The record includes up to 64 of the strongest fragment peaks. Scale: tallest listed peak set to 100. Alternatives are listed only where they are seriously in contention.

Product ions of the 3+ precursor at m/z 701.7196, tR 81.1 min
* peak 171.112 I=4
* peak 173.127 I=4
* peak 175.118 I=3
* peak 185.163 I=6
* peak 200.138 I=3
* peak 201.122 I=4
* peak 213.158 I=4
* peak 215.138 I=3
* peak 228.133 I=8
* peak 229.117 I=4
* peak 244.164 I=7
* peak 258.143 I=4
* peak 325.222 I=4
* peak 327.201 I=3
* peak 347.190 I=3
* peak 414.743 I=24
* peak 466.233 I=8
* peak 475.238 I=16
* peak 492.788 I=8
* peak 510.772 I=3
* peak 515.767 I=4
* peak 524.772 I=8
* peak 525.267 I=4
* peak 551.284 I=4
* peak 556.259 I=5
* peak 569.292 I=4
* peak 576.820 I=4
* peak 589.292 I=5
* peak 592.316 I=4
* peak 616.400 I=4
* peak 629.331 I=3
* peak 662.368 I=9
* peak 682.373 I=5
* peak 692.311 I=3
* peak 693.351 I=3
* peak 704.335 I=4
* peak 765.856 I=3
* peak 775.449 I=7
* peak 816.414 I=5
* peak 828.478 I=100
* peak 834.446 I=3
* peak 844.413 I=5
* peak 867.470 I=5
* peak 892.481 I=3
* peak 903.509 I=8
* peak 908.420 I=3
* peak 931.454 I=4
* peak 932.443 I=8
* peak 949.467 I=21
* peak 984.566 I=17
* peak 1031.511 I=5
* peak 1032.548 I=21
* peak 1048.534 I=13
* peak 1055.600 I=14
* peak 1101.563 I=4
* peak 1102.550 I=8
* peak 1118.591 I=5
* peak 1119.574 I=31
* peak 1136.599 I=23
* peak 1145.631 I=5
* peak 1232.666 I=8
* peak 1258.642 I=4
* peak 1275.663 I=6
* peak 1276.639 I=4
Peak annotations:
y8: 828.478
b10: 1119.574
y8²⁺: 414.743
b8: 949.467
y9: 984.566
b8²⁺: 475.238
y10: 1055.600
b9: 1048.534
b8-H2O²⁺: 466.233
int QV: 228.133
b9²⁺: 524.772
y9²⁺: 492.788
b8-NH3: 932.443
b10-NH3: 1102.550
b11: 1275.663
b9-NH3: 1031.511
int PDLTAA: 569.292
b8-H2O: 931.454
b10-H2O²⁺: 551.284
int VA: 171.112
b10-H2O: 1101.563
int VE-CO: 201.122
b6-NH3: 704.335
b11-NH3: 1258.642
int VE: 229.117
b9-H2O²⁺: 515.767
y6: 616.400
b5: 592.316
b11-H2O²⁺: 629.331
int VAK(fo): 327.201
int QV-CO: 200.138
b7: 834.446
int LT: 215.138
Leading candidate: QQVHVELDVAK(fo)PDLTAALK (weak, 40%)
Neutral mass: 2102.137 Da

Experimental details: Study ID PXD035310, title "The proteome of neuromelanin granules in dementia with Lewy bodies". Material from Homo sapiens was analysed. The digesting enzyme was trypsin. Note that the data were acquired on Orbitrap Fusion Lumos with HCD fragmentation.